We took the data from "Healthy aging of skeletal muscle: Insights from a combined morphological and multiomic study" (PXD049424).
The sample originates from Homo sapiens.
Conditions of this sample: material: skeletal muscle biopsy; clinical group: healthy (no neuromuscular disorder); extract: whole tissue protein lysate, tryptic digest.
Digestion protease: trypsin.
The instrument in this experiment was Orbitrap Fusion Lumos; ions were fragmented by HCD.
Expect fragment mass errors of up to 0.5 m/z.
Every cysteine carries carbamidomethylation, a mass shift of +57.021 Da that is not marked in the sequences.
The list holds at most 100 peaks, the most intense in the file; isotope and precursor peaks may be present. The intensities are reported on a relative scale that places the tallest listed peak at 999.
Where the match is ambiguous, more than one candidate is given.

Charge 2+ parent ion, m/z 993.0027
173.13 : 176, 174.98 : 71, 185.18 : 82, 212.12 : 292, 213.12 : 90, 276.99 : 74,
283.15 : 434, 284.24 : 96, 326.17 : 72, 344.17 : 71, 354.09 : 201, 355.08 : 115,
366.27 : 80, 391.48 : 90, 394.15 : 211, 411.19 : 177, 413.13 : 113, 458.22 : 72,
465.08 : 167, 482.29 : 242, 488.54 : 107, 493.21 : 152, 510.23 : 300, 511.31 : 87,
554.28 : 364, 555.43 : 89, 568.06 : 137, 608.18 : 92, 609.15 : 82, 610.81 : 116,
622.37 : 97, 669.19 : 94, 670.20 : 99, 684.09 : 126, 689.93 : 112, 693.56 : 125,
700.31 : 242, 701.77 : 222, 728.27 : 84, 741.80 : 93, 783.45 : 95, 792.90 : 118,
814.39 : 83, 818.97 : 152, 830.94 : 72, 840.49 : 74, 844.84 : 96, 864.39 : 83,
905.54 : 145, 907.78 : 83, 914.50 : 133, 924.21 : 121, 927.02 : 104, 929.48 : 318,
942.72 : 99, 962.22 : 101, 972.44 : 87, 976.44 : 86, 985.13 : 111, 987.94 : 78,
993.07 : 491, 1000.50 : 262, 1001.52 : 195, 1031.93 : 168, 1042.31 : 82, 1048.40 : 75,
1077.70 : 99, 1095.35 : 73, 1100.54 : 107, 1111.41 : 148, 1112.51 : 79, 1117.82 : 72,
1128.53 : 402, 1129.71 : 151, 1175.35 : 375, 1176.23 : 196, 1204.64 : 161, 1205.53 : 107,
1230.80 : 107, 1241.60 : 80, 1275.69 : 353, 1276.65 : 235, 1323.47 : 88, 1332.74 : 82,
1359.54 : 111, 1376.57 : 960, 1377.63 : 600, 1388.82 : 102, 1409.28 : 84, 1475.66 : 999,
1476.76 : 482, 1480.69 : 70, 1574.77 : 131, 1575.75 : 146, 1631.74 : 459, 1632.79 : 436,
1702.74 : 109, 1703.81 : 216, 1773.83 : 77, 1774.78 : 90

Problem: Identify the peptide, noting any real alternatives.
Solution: PNAAGVVTFQAFIDFMTR
Match confidence: firm, 99%
Competing matches: none

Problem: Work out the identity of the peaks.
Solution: y12 1475.66, y11 1376.57, y11 iso1 1377.63, y12 iso1 1476.76, y14 1631.74, y14 iso1 1632.79, b3 283.15, y9 1128.53, y4 554.28, y10 1275.69, y7 929.48, b6 510.23, b2 212.12, y8 1000.50, a6 482.29, y10 iso1 1276.65, b5-NH3 394.15, b4 354.09, y8 iso1 1001.52, b5 411.19, b6-NH3 493.21, y9 iso1 1129.71, y13 iso1 1575.75, y13 1574.77, y15 1702.74, y5 669.19, y16 iso1 1774.78, y4 iso1 555.43, b6 iso1 511.31, y16 1773.83, b9-NH3 840.49, a4 326.17, y1 174.98

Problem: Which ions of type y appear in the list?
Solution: y1, y4, y5, y7, y8, y9, y10, y11, y12, y13, y14, y15 and y16.